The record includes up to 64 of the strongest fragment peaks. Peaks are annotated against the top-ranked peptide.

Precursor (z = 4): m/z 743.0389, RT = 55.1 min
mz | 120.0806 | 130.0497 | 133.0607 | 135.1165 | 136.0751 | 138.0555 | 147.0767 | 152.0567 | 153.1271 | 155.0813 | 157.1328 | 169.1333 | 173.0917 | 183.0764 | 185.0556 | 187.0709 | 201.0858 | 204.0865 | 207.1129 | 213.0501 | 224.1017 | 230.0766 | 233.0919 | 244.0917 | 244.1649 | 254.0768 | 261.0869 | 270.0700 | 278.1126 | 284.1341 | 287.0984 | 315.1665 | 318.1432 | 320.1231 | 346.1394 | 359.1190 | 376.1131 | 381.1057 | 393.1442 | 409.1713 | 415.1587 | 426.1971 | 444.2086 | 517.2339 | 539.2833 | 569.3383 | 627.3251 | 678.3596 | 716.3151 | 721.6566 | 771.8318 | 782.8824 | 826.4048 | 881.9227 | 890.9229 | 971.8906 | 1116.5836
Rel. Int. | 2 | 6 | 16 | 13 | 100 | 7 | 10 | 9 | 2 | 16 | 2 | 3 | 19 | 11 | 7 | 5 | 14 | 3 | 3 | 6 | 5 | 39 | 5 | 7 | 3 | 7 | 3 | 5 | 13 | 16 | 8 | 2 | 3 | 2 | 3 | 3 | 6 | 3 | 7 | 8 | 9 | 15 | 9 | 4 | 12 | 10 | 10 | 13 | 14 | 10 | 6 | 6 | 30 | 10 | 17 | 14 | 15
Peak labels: nothing assigned
Interpretation: no peptide assigned
Measured neutral mass: 2968.126 Da

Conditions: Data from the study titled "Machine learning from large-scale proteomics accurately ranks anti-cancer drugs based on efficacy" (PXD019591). Sampled organism(s): Homo sapiens. Sample details: material: cancer cell line. The digestion used trypsin. Data were collected on Q Exactive Plus.